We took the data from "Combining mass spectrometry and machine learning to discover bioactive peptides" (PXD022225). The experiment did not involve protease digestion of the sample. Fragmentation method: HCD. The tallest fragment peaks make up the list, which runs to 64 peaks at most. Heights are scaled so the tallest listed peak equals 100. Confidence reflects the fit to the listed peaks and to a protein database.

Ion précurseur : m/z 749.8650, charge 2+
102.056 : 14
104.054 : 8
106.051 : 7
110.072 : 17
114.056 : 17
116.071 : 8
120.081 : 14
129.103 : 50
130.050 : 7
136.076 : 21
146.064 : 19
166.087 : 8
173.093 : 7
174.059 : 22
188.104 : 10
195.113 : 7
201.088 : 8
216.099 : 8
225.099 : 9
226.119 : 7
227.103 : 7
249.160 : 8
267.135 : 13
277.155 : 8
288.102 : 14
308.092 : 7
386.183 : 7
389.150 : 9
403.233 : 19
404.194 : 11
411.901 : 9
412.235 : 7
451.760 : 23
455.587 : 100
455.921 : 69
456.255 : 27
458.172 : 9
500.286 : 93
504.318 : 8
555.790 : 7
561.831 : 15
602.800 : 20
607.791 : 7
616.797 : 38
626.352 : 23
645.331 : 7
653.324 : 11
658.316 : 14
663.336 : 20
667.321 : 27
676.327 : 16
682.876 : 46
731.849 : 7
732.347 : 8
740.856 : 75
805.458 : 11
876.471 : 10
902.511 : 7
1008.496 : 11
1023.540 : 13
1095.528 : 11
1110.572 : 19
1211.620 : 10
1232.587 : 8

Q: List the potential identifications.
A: [+42.0106]-MNTSFTRKSHTF
P(correct): 99%

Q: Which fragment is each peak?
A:
immonium M: 104.054
immonium H: 110.072
immonium F: 120.081
a1: 146.064
y1: 166.087
b1: 174.059
y2: 267.135
b2: 288.102
y3-H2O: 386.183
b3: 389.150
y3: 404.194
b4-H2O: 458.172
y9++: 555.790
b10-H2O++: 607.791
b10++: 616.797
b11-H2O++: 658.316
y11++: 663.336
b11++: 667.321
p-H2O++: 740.856
y7: 876.471
b8: 1008.496
y8: 1023.540
b9: 1095.528
y9: 1110.572
y10: 1211.620
b10: 1232.587